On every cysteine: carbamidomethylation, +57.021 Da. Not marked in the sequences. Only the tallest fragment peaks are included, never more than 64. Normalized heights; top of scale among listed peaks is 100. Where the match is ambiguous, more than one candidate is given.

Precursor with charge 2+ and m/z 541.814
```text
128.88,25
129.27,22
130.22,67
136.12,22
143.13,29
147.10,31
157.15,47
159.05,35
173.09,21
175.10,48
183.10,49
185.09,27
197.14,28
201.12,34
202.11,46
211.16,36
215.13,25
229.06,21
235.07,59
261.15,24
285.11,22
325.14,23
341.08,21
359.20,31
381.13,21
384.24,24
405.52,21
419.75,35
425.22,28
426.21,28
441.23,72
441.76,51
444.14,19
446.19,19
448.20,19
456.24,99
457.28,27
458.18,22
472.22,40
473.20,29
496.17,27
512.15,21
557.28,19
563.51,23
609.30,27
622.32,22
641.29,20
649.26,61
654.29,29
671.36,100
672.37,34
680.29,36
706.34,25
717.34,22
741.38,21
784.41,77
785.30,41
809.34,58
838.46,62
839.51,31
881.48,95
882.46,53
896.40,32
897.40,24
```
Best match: SNPLNTPVLK
Confidence: 0.99
Elemental formula: C48H83N13O15 | Theoretical neutral mass: 1081.6132 Da | Share of listed intensity explained: 36% | Bond coverage: 7 of 9 | Protein's organism: Trichodesmium erythraeum | Observed mass: 1081.613 Da | Stretches of unproven order: S1-N2, V8-L9
Assignments:
```text
128.88,25 [?]
129.27,22 [?]
130.22,67 [?]
136.12,22 [?]
143.13,29 [?]
147.10,31 [y1]
157.15,47 [?]
159.05,35 [?]
173.09,21 [?]
175.10,48 [?]
183.10,49 [?]
185.09,27 [b2-NH3]
197.14,28 [?]
201.12,34 [?]
202.11,46 [b2]
211.16,36 [?]
215.13,25 [?]
229.06,21 [?]
235.07,59 [?]
261.15,24 [?]
285.11,22 [?]
325.14,23 [?]
341.08,21 [?]
359.20,31 [y3]
381.13,21 [?]
384.24,24 [?]
405.52,21 [?]
419.75,35 [?]
425.22,28 [?]
426.21,28 [?]
441.23,72 [y8++]
441.76,51 [?]
444.14,19 [?]
446.19,19 [?]
448.20,19 [?]
456.24,99 [y4]
457.28,27 [y4 isotope]
458.18,22 [?]
472.22,40 [?]
473.20,29 [?]
496.17,27 [?]
512.15,21 [?]
557.28,19 [y5]
563.51,23 [?]
609.30,27 [b6-H2O]
622.32,22 [?]
641.29,20 [?]
649.26,61 [?]
654.29,29 [y6-NH3]
671.36,100 [y6]
672.37,34 [y6 isotope]
680.29,36 [?]
706.34,25 [b7-H2O]
717.34,22 [?]
741.38,21 [?]
784.41,77 [y7]
785.30,41 [y7 isotope]
809.34,58 [?]
838.46,62 [?]
839.51,31 [?]
881.48,95 [y8]
882.46,53 [y8 isotope]
896.40,32 [?]
897.40,24 [?]
```

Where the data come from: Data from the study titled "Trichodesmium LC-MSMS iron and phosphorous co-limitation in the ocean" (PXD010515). Organism(s): Trichodesmium erythraeum IMS101. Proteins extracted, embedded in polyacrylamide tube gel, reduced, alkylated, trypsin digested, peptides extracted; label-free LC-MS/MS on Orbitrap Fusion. Recorded for this sample: strain: IMS101. Proteins were subjected to digestion with trypsin. Mass spectrometer used: Orbitrap Fusion. Expect fragment mass errors of up to 0.5 m/z.